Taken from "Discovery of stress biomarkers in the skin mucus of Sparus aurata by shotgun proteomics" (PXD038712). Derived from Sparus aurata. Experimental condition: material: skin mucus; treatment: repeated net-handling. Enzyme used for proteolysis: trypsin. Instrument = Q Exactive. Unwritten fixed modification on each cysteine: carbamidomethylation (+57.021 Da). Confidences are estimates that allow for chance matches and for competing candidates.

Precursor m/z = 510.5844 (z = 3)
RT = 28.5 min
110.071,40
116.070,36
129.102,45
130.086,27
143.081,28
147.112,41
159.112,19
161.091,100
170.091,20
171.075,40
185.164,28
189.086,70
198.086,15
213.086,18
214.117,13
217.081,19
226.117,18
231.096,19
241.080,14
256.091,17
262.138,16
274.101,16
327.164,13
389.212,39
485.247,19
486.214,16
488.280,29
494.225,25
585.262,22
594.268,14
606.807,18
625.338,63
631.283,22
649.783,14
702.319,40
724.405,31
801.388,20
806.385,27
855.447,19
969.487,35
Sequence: TSEGSVNMVHVNQK
Match confidence: 0.99
Formula: C62H104N20O23S
Error: +0.6 ppm
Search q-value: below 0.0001
Neutral mass: 1528.731 Da
Interpreted peaks: 110.071 is immonium H | 129.102 is y1-H2O | 130.086 is y1-NH3 | 147.112 is y1 | 161.091 is a2 | 171.075 is b2-H2O | 189.086 is b2 | 214.117 is int VN | 217.081 is int SE | 256.091 is int SEG-H2O | 274.101 is int SEG | 389.212 is y3 | 485.247 is y8²⁺ | 488.280 is y4 | 606.807 is y11²⁺ | 625.338 is y5 | 724.405 is y6 | 855.447 is y7 | 969.487 is y8
Likely also present: GGTEEEQVAHTMDK, charge 3, m/z 511.23; its peaks: 262.138 is y2 | 494.225 is y4 | 631.283 is y5 | 702.319 is y6 | 801.388 is y7